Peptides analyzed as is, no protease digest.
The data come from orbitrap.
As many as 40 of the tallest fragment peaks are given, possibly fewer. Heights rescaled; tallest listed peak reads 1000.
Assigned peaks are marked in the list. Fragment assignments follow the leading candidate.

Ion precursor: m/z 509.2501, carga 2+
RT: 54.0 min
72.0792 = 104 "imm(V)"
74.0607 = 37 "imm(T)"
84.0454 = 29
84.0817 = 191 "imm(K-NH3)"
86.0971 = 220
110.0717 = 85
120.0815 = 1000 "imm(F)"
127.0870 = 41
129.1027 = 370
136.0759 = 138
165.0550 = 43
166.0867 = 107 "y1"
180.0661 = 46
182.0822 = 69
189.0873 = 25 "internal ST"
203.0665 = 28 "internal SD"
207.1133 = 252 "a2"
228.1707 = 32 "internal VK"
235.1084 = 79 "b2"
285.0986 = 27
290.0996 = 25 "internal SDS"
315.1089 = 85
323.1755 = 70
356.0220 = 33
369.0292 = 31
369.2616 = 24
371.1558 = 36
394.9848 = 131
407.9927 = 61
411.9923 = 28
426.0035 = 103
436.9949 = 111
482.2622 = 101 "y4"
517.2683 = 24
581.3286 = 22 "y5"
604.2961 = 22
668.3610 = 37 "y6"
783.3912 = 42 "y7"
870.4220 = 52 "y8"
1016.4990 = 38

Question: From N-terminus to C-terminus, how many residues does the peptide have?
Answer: 9 residues.

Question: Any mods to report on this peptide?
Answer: None to report.

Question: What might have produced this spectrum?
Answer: FSDSVKSTF (confidence 99%)